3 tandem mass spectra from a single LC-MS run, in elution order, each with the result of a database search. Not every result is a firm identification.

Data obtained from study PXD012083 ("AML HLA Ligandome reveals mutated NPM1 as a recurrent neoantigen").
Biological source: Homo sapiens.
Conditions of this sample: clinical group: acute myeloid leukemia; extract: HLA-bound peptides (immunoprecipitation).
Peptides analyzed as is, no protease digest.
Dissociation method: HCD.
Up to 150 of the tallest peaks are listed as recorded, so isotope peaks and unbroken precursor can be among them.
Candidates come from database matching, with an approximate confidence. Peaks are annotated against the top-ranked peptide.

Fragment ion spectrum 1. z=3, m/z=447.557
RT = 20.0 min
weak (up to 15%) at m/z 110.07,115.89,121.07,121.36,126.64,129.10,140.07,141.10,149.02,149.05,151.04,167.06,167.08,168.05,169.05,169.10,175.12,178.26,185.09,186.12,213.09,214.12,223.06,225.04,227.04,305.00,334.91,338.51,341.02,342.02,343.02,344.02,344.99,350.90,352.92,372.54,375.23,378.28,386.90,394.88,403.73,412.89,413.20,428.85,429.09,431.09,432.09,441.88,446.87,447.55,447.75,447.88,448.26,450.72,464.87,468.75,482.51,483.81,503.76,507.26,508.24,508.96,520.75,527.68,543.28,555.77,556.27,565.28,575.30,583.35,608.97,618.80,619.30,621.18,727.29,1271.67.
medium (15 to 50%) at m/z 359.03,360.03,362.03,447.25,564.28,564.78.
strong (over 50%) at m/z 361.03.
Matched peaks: none made
Likeliest peptide: not identified

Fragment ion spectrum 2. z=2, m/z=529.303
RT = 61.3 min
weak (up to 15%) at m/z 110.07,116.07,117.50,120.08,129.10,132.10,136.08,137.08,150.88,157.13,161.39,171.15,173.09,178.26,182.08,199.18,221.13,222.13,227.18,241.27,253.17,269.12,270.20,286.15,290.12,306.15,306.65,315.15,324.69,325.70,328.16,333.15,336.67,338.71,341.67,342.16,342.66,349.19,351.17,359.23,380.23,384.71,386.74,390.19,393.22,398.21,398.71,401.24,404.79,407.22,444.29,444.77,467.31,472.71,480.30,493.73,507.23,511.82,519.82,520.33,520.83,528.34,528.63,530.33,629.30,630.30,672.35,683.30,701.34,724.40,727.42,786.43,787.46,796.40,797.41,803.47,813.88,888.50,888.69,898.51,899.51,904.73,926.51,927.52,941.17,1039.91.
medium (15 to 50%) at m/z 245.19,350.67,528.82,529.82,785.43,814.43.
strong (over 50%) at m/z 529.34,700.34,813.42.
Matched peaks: 132.10 y1 +L, 245.19 y2 +I, 286.15 b2 +ER, 629.30 b5 +QSQ, 315.15 b5²⁺, 700.34 b6 +A, 350.67 b6²⁺, 813.42 b7 +L, 407.22 b7²⁺, 926.51 b8 +I, 227.18 y2-H2O, 269.12 b2-NH3, 306.15 b5-H2O²⁺, 683.30 b6-NH3, 341.67 b6-H2O²⁺, 342.16 b6-NH3²⁺, 796.40 b7-NH3, 398.21 b7-H2O²⁺, 398.71 b7-NH3²⁺, 672.35 a6, 785.43 a7, 898.51 a8, 306.65 b5-H2O²⁺ 13C, 342.66 b6-NH3²⁺ 13C, 351.17 b6²⁺ 13C, 701.34 b6 13C, 786.43 a7 13C, 797.41 b7-NH3 13C, 814.43 b7 13C, 899.51 a8 13C, 927.52 b8 13C
Likeliest peptide: ERQSQALIL, good, 90%

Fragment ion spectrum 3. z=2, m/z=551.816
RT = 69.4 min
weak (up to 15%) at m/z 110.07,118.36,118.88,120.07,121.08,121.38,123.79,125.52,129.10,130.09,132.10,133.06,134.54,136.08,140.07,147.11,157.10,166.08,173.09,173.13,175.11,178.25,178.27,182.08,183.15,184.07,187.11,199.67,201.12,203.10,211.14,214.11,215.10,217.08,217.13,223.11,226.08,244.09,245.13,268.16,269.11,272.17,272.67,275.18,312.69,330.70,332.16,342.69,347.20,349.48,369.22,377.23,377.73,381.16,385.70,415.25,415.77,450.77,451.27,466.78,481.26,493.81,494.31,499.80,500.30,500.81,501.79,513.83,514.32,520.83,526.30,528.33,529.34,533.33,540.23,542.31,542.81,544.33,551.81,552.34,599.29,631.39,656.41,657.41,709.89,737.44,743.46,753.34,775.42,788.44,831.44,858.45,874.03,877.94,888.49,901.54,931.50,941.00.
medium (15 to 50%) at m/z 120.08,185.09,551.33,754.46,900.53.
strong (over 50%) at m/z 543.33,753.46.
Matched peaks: 347.20 y3 +ATR, 543.33 y5 +PV, 272.17 y5²⁺, 656.41 y6 +L, 753.46 y7 +P, 377.23 y7²⁺, 900.53 y8 +F, 450.77 y8²⁺, 203.10 b2 +TT, 526.30 y5-NH3, 185.09 b2-H2O, 332.16 b3-H2O, 175.11 a2, 173.09 int AT, 183.15 int PL-CO, 211.14 int PL, 217.13 int FP-CO, 245.13 int FP, 268.16 int PVA, 120.08 Imm-F, 121.08 Imm-F 13C, 272.67 y5²⁺ 13C, 377.73 y7²⁺ 13C, 451.27 y8²⁺ 13C, 544.33 y5 13C, 657.41 y6 13C, 754.46 y7 13C, 901.54 y8 13C
Likeliest peptide: TTFPLPVATR, good, 95%